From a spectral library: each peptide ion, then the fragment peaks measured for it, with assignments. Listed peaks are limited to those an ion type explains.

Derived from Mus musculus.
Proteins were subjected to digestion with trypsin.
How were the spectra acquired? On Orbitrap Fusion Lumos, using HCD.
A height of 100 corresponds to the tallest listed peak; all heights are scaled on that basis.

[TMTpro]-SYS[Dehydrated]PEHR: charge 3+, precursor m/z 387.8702
305.214  100 tag ion; 175.119  100 y1; 312.178  100 y2; 392.246  97 b1; 136.076  91 Imm-Y; 441.220  44 y3; 110.071  34 Imm-H; 423.209  28 y3-H2O; 167.081  22 int(S[Dehydrated]P); 770.356  22 y6
249.098  19 int(EH-H2O); 364.251  19 a1; 538.272  17 y4; 156.593  14 y2 2+; 295.151  12 y2-NH3; 294.166  12 y2-H2O; 267.109  11 int(EH); 158.092  10 y1-NH3; 607.293  9 y5; 596.336  8 a3
139.087  8 int(S[Dehydrated]P-CO); 112.087  7 Imm-R-NH3; 157.108  6 y1-H2O; 304.151  6 y5 2+; 527.314  6 a2; 424.193  5 y3-NH3; 555.309  5 b2; 624.331  5 b3
Match probability: 90%

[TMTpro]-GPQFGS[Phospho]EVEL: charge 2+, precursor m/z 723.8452
587.347  100 b3; 305.214  45 tag ion; 243.134  43 y2-H2O; 734.415  38 b4; 989.500  36 b7-H3PO4; 120.081  24 Imm-F; 362.236  21 b1; 860.458  18 b6-H3PO4; 791.437  16 b5; 706.420  13 a4
559.353  11 a3
Match probability: 99%

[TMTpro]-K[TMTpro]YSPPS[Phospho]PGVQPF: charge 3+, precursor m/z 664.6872
263.139  100 y2; 305.214  40 tag ion; 625.873  39 b6-H3PO4 2+; 494.309  30 b3 2+; 702.910  27 b8-H3PO4 2+; 136.076  26 Imm-Y; 987.611  24 b3; 485.304  21 b3-H2O 2+; 120.081  20 Imm-F; 166.086  18 y1
373.187  16 y3-H2O; 382.208  11 int(PGVQ); 969.601  10 b3-H2O; 816.474  9 b10-H3PO4 2+; 737.517  8 b1; 450.794  7 b2 2+; 369.262  6 b1 2+
Match probability: 98%

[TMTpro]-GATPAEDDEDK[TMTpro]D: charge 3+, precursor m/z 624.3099
534.320  100 b3; 305.214  45 tag ion; 433.273  28 b2; 702.410  28 b5; 566.346  25 y2; 681.373  22 y3; 516.309  22 b3-H2O; 831.451  12 b6; 413.166  11 int(PAED); 528.193  11 int(PAEDD)
298.139  10 int(PAE); 506.325  10 a3; 548.336  9 y2-H2O; 342.093  9 int(EDD-H2O); 792.404  8 y4-H2O; 674.415  8 a5; 810.415  8 y4; 362.235  7 b1; 360.104  7 int(EDD); 925.440  5 y5
677.380  5 int(EDK[TMTpro]); 1061.508  5 b8
Match probability: 99%

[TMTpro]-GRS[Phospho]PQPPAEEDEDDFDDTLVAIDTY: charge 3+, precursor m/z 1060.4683
954.401  100 b14 2+; 455.727  48 b5 2+; 587.358  43 b3-H3PO4; 910.445  43 b5; 774.853  38 b11 2+; 120.081  34 Imm-F; 217.082  34 int(DT); 896.888  33 b13 2+; 1184.479  32 b18-H2O 2+; 905.412  30 b14-H3PO4 2+
283.128  28 y2; 717.340  27 b10 2+; 1142.962  25 b17 2+; 652.818  25 b9 2+; 1085.450  23 b16 2+; 380.145  22 y3-H2O; 182.081  21 y1; 839.375  19 b12 2+; 588.297  19 b8 2+; 1093.972  17 b17-H3PO4 2+
1036.960  15 b16-H3PO4 2+ iso1; 189.087  15 int(DT-CO); 1027.938  15 b15 2+; 157.133  15 int(AI-CO); 847.899  13 b13-H3PO4 2+; 812.468  12 b5-H3PO4; 1144.497  12 b18-H3PO4 2+; 136.076  12 Imm-Y; 725.864  12 b11-H3PO4 2+; 305.214  11 tag ion
945.396  11 b14-H2O 2+; 378.129  10 int(DDF); 1193.483  10 b18 2+; 1036.461  10 b16-H3PO4 2+; 185.128  9 int(AI); 978.947  9 b15-H3PO4 2+; 245.076  9 int(ED); 401.203  9 int(AIDT); 300.155  9 int(AID); 265.118  8 y2-H2O
639.262  8 int(PPAEED); 229.118  8 int(ID); 330.165  8 int(DTL); 199.071  7 int(DT-H2O); 263.102  7 int(DF)
Match probability: 99%